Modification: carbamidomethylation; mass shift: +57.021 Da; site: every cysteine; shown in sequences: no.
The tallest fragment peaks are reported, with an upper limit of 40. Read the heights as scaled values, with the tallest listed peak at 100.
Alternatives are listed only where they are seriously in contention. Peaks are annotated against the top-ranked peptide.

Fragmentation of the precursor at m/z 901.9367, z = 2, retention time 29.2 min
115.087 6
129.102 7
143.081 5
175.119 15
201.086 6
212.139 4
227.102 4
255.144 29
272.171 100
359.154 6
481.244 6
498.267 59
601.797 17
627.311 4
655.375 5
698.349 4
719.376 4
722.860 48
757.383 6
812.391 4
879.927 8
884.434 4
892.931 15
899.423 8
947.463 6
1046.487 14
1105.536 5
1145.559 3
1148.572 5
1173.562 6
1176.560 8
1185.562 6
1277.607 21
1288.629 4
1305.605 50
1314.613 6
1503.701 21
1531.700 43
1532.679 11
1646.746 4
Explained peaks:
y2 272.171
y4 498.267
b12 1305.605
y12++ 722.860
b14 1531.700
y2-NH3 255.144
a14 1503.701
a12 1277.607
y10++ 601.797
y1 175.119
parent-H2O++ 892.931
y9 1046.487
y8 899.423
b11 1176.560
b4 359.154
y10-NH3 1185.562
a2 115.087
y4-NH3 481.244
b7 757.383
int. AE 201.086
y11-NH3 1314.613
a11 1148.572
b2 143.081
b10 1105.536
y5 627.311
int. EP 227.102
y7 812.391
y6 698.349
Candidate peptides:
- AATDLERFSNAEPEPR (confidence 99%)
PTMs: none; Formula: C76H119N23O28; Monoisotopic mass: 1801.8595 Da; Intensity explained: 89%; Bonds covered: 11 of 15; Residues whose order the peaks leave open: T3-D4, L5-E6, P13-E14

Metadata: The sample: run type: standard. Tandem mass spectra were obtained by HCD. No biological sample was used; the peptides were synthesised.